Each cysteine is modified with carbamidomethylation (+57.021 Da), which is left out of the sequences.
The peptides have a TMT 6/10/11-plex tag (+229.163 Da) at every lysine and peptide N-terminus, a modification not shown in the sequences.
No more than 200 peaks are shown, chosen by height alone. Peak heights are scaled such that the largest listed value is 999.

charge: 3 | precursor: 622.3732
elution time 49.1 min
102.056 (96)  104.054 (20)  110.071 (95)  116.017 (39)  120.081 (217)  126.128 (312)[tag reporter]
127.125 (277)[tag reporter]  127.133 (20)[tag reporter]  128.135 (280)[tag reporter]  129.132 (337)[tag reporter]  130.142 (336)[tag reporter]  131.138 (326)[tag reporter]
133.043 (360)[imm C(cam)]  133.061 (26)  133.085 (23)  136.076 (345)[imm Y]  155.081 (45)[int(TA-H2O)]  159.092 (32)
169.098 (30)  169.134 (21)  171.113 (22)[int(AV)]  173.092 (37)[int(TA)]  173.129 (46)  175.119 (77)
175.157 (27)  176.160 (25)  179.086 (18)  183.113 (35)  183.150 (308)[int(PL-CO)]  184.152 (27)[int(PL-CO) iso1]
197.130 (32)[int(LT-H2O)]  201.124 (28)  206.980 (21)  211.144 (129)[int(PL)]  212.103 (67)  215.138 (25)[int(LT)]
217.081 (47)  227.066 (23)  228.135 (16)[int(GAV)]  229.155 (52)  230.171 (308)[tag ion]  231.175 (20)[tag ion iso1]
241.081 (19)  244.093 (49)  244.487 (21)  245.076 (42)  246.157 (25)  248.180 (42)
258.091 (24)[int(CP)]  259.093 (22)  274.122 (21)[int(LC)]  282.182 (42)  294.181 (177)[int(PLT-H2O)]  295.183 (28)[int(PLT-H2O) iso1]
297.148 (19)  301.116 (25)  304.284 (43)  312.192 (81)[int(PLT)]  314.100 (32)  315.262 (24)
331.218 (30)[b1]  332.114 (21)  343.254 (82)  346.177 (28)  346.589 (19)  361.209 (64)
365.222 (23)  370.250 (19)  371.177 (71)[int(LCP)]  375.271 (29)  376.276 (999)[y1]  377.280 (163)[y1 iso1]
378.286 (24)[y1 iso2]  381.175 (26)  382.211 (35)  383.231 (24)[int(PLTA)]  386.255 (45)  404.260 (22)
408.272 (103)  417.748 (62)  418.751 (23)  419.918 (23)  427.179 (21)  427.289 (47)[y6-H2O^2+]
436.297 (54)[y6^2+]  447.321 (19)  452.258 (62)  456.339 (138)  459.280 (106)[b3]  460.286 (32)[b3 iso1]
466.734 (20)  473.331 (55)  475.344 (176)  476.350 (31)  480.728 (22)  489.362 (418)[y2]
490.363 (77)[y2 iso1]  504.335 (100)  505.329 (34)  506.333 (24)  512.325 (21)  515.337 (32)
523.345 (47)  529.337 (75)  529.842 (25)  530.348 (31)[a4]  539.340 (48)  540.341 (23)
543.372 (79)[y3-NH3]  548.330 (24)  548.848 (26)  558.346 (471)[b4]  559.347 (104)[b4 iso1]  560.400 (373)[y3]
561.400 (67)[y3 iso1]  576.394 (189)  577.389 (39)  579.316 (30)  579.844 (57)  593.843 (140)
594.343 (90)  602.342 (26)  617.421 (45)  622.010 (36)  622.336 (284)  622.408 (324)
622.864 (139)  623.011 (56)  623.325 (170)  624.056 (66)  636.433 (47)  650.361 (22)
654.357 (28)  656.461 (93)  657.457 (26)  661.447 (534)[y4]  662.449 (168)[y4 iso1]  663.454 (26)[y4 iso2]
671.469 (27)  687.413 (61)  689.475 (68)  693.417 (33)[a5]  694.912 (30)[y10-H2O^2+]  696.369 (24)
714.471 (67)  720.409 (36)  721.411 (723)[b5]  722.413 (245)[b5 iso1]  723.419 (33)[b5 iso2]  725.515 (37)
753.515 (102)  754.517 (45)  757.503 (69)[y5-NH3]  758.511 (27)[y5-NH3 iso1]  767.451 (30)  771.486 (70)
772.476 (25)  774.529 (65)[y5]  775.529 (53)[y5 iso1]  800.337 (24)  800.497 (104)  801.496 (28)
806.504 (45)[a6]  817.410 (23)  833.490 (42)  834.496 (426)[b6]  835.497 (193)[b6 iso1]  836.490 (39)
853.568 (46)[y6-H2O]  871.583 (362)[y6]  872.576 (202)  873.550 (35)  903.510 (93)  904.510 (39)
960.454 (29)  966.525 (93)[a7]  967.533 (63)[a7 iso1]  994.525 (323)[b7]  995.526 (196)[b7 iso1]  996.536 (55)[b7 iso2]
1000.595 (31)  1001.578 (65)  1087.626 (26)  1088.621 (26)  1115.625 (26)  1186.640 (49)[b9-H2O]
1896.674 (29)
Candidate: TGAVYLCPLTALK
Probability correct: 99%
Theoretical neutral mass: 1864.0898 Da
Precursor error: +4.3 ppm
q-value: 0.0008
From protein: Integrin alpha 3 variant B (Itga3, I4DUB5)
Protein positions: 88-100
Neutral mass: 1864.098 Da
Another precursor seems to contribute: LISLTDENALAGNEELTVK (4+, m/z 622.85): 456.339 b2, 475.344 y2, 576.394 y3, 656.461 b4, 689.475 y4, 1001.578 b7, 1115.625 b8

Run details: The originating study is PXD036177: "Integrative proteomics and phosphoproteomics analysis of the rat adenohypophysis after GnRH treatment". Sampled organism(s): Rattus norvegicus. Conditions of this sample: material: adenohypophysis; multiplexed conditions: negative control and GnRH (gonadorelin) treated. Protein cleavage by trypsin. Acquisition: HCD on Q Exactive HF.